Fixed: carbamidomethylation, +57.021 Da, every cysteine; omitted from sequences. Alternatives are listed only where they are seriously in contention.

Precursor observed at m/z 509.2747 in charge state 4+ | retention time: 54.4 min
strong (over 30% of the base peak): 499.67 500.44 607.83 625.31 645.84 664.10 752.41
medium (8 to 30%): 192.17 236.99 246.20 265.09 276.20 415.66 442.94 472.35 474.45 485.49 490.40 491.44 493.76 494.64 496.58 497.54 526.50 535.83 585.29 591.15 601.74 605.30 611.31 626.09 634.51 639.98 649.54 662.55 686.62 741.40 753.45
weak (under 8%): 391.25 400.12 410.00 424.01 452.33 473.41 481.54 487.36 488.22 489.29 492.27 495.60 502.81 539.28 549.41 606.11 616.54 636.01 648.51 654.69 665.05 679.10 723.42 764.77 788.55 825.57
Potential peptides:
1) VNAHLQTTVPHIYAAGDVK	99%
Modified residues: none
Monoisotopic mass: 2033.0694 Da
Error: +0.1 ppm
Intensity explained: 26%
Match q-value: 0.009
Protein match: Pyridine nucleotide-disulfide oxidoreductase (NWMN_0557, A0A0H3KB76)
Order not fixed by the main ion series: A3-Q6, H11-I12, Y13-A14, A15-D17, V18-K19
Peak annotations: 246.20 y2; 487.36 y9++; 489.29 y5; 535.83 y10++; 585.29 y11++; 607.83 y17+++; 636.01 y12++; 645.84 y18+++; 686.62 y13++; 723.42 y7

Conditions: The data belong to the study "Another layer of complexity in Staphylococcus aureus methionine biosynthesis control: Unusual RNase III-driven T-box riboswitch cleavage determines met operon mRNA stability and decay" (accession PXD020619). The sample analysed here came from Staphylococcus aureus subsp. aureus str. Newman. Experimental condition: strain: Newman; material: cells; medium: chemically defined medium without methionine; treatment: methionine addition after methionine deprivation; dose: 10 mM methionine; time: 240 min after methionine addition; method: Orbitrap Elite, label-free. The peptides come from proteins digested with trypsin. Precursor fragmentation: CID. Fragment tolerance: 0.5 m/z.